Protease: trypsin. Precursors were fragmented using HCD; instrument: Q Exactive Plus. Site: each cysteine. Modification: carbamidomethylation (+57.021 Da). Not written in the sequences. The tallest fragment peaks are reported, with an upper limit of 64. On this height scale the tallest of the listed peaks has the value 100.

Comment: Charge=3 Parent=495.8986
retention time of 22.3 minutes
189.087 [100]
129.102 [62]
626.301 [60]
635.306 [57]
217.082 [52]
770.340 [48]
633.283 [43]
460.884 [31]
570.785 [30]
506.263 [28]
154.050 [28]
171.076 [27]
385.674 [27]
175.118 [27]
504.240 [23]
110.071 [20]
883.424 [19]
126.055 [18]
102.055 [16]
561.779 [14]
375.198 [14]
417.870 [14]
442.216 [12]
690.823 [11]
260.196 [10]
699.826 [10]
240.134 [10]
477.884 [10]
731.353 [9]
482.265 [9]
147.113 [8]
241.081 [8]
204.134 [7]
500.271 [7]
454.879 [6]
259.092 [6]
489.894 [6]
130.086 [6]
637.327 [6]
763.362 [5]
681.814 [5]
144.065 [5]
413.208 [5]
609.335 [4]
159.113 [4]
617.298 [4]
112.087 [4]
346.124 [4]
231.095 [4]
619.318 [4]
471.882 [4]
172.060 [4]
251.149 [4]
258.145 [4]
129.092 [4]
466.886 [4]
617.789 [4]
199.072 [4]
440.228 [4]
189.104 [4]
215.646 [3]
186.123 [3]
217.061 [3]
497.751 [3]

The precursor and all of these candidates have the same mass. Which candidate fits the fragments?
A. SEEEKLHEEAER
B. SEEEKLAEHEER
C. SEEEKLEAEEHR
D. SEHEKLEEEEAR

A - SEEEKLHEEAER. Number of matched b and y ions: 14 for A, 11 for B, 11 for C and 7 for D.

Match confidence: secure, 99%
Fragment ions: 102.055 -> E immonium, 110.071 -> H immonium, 112.087 -> R-NH3 immonium, 175.118 -> y1, 189.087 -> a2, 199.072 -> b2-H2O, 217.082 -> b2, 231.095 -> internal EE-CO, 240.134 -> internal EK-H2O, 241.081 -> internal EE-H2O, 251.149 -> internal LH, 258.145 -> internal EK, 259.092 -> internal EE, 346.124 -> b3, 375.198 -> y3, 385.674 -> y6++, 442.216 -> y7++, 466.886 -> y11+++, 489.894 -> precursor-H2O+++, 497.751 -> y8-NH3++, 500.271 -> internal EEKL, 504.240 -> y4, 506.263 -> y8++, 561.779 -> y9-H2O++, 570.785 -> y9++, 626.301 -> y10-H2O++, 633.283 -> y5, 635.306 -> y10++, 690.823 -> y11-H2O++, 699.826 -> y11++, 770.340 -> y6, 883.424 -> y7